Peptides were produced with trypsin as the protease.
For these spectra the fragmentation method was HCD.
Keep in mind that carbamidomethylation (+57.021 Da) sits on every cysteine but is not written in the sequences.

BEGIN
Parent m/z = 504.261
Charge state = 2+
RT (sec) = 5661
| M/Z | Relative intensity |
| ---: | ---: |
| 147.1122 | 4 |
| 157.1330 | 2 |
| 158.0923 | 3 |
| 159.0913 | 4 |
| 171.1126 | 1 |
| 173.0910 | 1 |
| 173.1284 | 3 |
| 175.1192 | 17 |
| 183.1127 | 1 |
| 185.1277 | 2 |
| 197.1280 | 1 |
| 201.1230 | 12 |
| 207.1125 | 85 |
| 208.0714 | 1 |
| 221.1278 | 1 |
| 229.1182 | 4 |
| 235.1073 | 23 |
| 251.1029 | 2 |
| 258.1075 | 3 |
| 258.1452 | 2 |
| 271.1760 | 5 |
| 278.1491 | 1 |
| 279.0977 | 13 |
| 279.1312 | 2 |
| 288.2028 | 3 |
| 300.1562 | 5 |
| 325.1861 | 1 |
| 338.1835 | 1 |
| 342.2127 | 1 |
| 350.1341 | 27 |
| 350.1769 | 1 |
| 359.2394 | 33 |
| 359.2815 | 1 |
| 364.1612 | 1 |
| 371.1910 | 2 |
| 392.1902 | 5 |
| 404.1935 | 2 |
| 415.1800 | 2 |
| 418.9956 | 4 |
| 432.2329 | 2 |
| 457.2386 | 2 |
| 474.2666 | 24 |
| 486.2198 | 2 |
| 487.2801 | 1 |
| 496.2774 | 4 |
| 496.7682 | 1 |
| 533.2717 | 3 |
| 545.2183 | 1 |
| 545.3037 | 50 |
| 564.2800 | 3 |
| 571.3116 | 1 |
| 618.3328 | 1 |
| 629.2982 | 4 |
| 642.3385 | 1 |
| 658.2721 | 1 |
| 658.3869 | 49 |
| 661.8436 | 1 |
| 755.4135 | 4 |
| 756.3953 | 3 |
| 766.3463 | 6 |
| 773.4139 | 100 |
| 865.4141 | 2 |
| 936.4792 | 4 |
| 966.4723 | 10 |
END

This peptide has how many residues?
9 residues long.

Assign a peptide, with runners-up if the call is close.
AYDLADAIR
Match confidence: 0.99
Other candidates: none close

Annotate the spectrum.
y1 at 175.1192; y2 at 288.2028; y3 at 359.2394; y4 at 474.2666; y5 at 545.3037; y6 at 658.3869; y7 at 773.4139; y8 at 936.4792; b2 at 235.1073; b3 at 350.1341; y1-NH3 at 158.0923; y2-NH3 at 271.1760; y3-NH3 at 342.2127; y4-NH3 at 457.2386; a2 at 207.1125; LA-CO internal at 157.1330; LA internal at 185.1277; DL-CO internal at 201.1230; DL internal at 229.1182; YD-CO internal at 251.1029; ADA internal at 258.1075; YD internal at 279.0977; DLA internal at 300.1562; LADA internal at 371.1910; DLAD internal at 415.1800

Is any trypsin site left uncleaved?
Zero.

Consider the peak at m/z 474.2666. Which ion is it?
At m/z 474.2666 the ion is y4, which denotes the last 4 residues (DAIR), charge 1+.

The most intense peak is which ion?
m/z 773.4139 = y7; the last 7 residues (DLADAIR), charge 1+.

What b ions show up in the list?
b2 and b3.